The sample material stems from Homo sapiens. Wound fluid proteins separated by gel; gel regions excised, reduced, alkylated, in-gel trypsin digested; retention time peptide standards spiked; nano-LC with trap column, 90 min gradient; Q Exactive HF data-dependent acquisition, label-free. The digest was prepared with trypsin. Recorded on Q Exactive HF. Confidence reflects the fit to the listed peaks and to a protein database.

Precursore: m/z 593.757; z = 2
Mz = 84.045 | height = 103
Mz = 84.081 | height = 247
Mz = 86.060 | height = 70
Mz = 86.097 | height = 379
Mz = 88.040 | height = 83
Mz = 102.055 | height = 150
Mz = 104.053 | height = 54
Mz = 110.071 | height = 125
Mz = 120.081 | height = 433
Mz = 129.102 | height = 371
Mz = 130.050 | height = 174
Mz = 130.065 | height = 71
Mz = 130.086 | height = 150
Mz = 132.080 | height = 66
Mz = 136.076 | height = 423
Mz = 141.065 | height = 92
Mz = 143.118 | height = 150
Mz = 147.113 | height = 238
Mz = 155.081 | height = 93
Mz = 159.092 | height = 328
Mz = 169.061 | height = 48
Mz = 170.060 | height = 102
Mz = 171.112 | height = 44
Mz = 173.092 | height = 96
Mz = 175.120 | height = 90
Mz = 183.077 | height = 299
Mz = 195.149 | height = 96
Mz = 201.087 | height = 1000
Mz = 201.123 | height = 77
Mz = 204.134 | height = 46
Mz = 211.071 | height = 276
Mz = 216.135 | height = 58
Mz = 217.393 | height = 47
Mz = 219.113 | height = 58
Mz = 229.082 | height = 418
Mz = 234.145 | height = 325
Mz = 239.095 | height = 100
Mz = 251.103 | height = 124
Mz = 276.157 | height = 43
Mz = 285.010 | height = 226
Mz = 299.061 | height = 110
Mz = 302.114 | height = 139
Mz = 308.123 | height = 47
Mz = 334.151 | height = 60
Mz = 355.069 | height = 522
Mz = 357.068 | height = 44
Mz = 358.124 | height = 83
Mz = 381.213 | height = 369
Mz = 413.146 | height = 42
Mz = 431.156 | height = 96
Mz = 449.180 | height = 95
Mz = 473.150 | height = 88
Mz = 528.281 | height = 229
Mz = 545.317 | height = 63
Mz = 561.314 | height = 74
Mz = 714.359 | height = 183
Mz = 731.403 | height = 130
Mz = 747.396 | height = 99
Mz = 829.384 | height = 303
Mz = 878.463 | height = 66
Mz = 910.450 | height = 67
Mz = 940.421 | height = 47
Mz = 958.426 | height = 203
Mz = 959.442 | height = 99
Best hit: (ac)-DAEDWFFSK (prob. 75%)
Measured neutral mass: 1185.499 Da
Annotation:
147.113  y1
234.145  y2
381.213  y3
528.281  y4
714.359  y5
829.384  y6
958.426  y7
229.082  b2
358.124  b3
473.150  b4
129.102  y1-H2O
130.086  y1-NH3
216.135  y2-H2O
940.421  y7-H2O
211.071  b2-H2O
130.050  a1
201.087  a2
302.114  int(DW)
413.146  int(EDW-H2O)
431.156  int(EDW)
449.180  int(DWF)
84.045  E-H2O immonium
84.081  K-NH3 immonium
88.040  D immonium
102.055  E immonium
120.081  F immonium
159.092  W immonium